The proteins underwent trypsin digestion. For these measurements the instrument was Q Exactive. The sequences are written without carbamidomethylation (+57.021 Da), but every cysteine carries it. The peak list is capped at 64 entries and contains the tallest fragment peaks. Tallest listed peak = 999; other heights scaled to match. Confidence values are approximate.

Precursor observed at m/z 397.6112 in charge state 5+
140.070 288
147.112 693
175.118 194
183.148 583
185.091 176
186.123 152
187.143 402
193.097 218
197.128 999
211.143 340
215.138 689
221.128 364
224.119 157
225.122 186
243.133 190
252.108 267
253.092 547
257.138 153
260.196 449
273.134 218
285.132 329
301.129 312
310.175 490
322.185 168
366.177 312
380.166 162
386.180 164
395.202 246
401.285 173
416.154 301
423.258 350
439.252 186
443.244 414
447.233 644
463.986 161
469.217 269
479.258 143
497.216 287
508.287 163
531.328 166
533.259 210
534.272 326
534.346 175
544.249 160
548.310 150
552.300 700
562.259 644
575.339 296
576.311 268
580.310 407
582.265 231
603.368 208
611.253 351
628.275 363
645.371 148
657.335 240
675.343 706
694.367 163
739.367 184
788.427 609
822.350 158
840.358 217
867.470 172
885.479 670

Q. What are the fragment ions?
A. y1 147.112, y2 310.175, y3 447.233, y3++ 224.119, y4 562.259, y5 675.343, y6 788.427, y7 885.479, y7++ 443.244, b2 243.133, y4-H2O 544.249, y5-H2O 657.335, y7-H2O 867.470, b2-H2O 225.122, a2 215.138, internal IDH 366.177, internal HNQ 380.166, internal TFH 386.180, internal DHY 416.154, internal PLID 439.252, internal LIDH 479.258, internal PLIDH 576.311

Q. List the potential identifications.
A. LETFHNQTKPLIDHYK, 0.99

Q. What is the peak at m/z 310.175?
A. The ion observed at m/z 310.175 is y2. It represents the last 2 residues (YK), charge 1+.

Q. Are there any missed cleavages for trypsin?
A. There are none.

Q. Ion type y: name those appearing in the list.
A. y1, y2, y3, y4, y5, y6 and y7.

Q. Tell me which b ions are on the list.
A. b2.